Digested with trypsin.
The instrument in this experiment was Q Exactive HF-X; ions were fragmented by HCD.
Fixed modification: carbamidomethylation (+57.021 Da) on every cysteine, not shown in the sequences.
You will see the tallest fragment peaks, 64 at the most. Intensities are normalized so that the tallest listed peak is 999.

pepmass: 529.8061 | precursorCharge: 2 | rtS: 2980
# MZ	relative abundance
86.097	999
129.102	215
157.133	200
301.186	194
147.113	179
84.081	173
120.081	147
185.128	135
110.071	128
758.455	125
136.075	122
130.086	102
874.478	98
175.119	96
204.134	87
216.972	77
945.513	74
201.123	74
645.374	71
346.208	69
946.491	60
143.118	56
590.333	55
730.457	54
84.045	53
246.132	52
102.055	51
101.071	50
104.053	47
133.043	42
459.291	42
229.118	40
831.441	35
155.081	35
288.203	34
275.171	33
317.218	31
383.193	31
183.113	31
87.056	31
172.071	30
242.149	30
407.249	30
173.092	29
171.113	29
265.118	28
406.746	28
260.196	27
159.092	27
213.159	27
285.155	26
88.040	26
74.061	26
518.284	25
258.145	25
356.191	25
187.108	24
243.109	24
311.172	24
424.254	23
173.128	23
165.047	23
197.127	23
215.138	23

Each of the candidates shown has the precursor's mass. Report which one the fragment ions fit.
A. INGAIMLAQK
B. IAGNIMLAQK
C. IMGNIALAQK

Best fit: B

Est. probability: 0.99
Explained peaks: 84.045 imm. Q-17, 84.081 imm. K-17, 86.097 imm. L/I, 87.056 imm. N, 101.071 imm. Q, 104.053 imm. M, 129.102 y1-18, 130.086 y1-17, 147.113 y1, 157.133 a2, 172.071 GN internal, 185.128 b2, 242.149 b3, 243.109 AGN internal, 258.145 y2-17, 275.171 y2, 285.155 GNI internal, 346.208 y3, 356.191 b4, 459.291 y4, 590.333 y5, 874.478 y8, 945.513 y9